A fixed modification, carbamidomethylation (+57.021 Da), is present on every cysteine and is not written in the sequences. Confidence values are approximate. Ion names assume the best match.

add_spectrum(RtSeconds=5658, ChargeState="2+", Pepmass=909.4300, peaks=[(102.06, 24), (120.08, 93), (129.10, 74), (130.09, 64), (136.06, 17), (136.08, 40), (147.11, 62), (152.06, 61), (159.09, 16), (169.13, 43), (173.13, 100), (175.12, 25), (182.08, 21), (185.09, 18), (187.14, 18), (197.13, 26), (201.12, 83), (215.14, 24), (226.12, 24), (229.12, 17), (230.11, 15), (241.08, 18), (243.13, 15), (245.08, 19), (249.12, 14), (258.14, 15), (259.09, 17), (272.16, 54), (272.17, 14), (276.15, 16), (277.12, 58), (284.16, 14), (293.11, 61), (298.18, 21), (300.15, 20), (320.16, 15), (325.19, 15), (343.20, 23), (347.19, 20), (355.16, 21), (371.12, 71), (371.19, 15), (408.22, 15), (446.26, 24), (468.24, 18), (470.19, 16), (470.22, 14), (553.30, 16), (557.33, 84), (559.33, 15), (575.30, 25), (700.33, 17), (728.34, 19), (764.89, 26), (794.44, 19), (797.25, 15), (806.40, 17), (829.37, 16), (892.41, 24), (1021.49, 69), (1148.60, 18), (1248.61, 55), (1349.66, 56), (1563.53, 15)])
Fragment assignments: {"y(1) +K": 147.11, "y(2) +E": 276.15, "y(3) +A": 347.19, "y(4) +V": 446.26, "y(5) +E": 575.30, "y(9)": 1021.49, "y(11) +NL": 1248.61, "y(12) +T": 1349.66, "y(1)-H2O": 129.10, "y(1)-NH3": 130.09, "y(2)-H2O": 258.14, "y(14)-NH3^2": 764.89, "a(2)": 245.08, "PVT internal": 298.18, "EVA internal": 300.15, "imm E": 102.06, "imm F": 120.08}
Top candidate: [+42.0106]-DDPVTNLNNAFEVAEK
Confidence: 0.99
PTMs: acetylation on the N-terminus; Explained intensity: 34%; Bond coverage: 8 of 15; Neutral mass: 1816.845 Da

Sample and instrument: Taxonomy: Homo sapiens. Tissue lysis, tryptic digestion, phosphopeptide enrichment, LC-MS/MS on a Q Exactive. Experimental condition: method: Q Exactive. Digestion: trypsin. Peptide fragmentation: HCD.